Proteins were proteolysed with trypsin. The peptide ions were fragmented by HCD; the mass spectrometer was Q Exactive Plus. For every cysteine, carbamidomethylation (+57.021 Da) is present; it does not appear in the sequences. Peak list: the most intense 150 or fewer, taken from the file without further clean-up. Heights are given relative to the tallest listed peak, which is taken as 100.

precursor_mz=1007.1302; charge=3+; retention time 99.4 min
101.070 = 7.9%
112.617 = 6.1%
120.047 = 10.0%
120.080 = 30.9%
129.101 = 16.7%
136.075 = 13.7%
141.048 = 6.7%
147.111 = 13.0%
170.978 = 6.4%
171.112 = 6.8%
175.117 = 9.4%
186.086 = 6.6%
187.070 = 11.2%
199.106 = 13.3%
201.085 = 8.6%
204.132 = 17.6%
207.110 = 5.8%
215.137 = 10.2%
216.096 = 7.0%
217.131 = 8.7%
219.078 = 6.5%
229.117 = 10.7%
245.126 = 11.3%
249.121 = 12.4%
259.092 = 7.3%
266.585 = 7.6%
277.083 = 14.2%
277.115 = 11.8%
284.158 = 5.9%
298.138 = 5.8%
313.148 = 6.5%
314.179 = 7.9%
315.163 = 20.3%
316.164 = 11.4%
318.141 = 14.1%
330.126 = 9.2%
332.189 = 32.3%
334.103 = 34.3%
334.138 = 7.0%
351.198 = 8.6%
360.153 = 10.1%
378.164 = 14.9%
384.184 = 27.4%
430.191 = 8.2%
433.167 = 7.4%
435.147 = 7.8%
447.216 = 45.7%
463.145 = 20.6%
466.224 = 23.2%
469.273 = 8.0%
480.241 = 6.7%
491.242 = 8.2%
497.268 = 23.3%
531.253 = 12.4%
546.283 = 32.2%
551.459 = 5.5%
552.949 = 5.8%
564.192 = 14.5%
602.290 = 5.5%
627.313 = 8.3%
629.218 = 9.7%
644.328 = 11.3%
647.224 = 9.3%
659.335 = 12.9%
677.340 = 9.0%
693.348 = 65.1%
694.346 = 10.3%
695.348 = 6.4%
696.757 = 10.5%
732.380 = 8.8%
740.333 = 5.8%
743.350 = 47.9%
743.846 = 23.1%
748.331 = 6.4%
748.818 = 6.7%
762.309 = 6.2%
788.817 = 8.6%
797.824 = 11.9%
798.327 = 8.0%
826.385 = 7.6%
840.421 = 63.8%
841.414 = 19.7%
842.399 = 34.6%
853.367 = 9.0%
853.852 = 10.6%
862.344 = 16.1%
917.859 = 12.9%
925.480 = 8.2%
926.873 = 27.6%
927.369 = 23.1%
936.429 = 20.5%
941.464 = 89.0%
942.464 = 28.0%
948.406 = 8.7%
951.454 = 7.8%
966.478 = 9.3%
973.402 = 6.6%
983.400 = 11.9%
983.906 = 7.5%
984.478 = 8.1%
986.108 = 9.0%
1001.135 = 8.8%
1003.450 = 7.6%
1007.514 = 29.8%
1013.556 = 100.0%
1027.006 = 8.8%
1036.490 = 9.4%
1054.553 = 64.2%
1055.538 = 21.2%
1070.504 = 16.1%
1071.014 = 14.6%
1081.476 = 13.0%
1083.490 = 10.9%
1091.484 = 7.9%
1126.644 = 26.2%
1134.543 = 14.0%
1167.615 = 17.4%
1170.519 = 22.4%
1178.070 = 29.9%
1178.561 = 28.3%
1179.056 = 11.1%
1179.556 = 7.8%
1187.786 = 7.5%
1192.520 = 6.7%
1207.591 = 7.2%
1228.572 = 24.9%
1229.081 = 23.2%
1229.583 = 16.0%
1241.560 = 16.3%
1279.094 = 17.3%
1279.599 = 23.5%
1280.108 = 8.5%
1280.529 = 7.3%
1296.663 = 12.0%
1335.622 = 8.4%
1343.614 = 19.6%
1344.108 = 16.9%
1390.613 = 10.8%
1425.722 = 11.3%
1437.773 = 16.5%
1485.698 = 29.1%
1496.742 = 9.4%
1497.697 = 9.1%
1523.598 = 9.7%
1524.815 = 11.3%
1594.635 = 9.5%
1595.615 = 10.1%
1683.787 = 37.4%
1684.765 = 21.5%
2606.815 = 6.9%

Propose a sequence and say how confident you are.
DAM[Oxidation]ETTSQSGDRDLAEELLTFFVDQGK (confidence 99%)

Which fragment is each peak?
101.07 -> imm. Q, 120.08 -> imm. F, 129.10 -> y1-H2O, 147.11 -> y1, 186.09 -> internal-QG, 187.07 -> b2, 201.09 -> internal-AE, 204.13 -> y2, 215.14 -> internal-LT, 216.10 -> internal-SQ, 219.08 -> internal-AM[Oxidation], 229.12 -> internal-DL, 249.12 -> internal-TF, 259.09 -> internal-EE, 277.08 -> internal-M[Oxidation]E, 314.18 -> y3-H2O, 315.16 -> y3-NH3, 330.13 -> internal-AEE, 332.19 -> y3, 334.10 -> b3, 430.19 -> y4-NH3, 435.15 -> a4, 447.22 -> y4, 463.15 -> b4, 546.28 -> y5, 564.19 -> b5, 647.22 -> b6-H2O, 693.35 -> y6, 694.35 -> y6 isotope, 695.35 -> y6 2nd isotope, 696.76 -> b13-H2O++, 762.31 -> b14++, 788.82 -> b15-H2O++, 797.82 -> b15++, 798.33 -> b15++ isotope, 840.42 -> y7, 853.85 -> b16-NH3++, 862.34 -> b16++, 917.86 -> b17-H2O++, 926.87 -> b17++, 927.37 -> b17++ isotope, 941.46 -> y8, 942.46 -> y8 isotope, 983.40 -> b18++, 983.91 -> b18++ isotope, 1001.14 -> p-H2O+++, 1027.01 -> y18++, 1054.55 -> y9, 1070.50 -> y19++, 1071.01 -> y19++ isotope, 1081.48 -> b20-H2O++, 1134.54 -> y20++, 1167.62 -> y10, 1178.07 -> y21++, 1228.57 -> y22++, 1229.08 -> y22++ isotope, 1229.58 -> y22++ 2nd isotope, 1279.09 -> y23++, 1279.60 -> y23++ isotope, 1280.11 -> y23++ 2nd isotope, 1296.66 -> y11, 1343.61 -> y24++, 1344.11 -> y24++ isotope, 1425.72 -> y12, 1496.74 -> y13, 1523.60 -> b14, 1594.64 -> b15

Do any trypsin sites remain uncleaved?
1 in total, after R12.

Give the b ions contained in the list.
b2, b3, b4, b5, b14, b15, b16, b17 and b18.

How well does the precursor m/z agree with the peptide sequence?
That is an error of -2.5 ppm, since the calculated m/z is 1007.1328.